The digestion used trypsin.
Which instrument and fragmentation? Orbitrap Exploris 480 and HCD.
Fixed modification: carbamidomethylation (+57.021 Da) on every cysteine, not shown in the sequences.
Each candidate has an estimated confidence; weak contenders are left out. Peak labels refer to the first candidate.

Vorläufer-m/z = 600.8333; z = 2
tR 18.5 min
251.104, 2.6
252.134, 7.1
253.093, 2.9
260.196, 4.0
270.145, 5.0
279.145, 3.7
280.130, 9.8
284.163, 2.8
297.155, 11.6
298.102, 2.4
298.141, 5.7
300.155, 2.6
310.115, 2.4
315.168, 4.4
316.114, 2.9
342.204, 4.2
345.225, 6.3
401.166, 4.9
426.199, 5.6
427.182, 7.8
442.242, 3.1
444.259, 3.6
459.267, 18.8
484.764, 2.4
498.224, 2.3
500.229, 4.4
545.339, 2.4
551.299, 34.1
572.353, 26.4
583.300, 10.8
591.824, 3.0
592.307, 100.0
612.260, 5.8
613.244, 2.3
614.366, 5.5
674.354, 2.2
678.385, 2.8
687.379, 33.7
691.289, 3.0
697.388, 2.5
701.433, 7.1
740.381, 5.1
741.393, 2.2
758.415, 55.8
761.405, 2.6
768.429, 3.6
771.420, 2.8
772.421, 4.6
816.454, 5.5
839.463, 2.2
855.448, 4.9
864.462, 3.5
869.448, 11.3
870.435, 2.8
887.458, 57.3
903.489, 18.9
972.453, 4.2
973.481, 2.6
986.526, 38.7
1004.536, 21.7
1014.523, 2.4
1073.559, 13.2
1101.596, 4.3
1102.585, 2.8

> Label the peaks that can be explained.
545.339 y5+
701.433 y7+
816.454 y8+
903.489 y9+
1004.536 y10+
1101.596 y11+
551.299 y11++
500.229 b5+
986.526 y10-H2O+
591.824 prec-H2O++
401.166 internal-PTSD

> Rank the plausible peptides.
{"VPTSDVGSVLAR": "98%"}

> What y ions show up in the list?
y5, y7, y8, y9, y10 and y11.

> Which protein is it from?
Alpha-2-macroglobulin (MXAN_0585, Q1DES0), residues 624 to 635.

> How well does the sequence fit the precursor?
The m/z should be 600.8328 in theory, so the error is +0.9 ppm.

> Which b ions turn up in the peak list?
b5.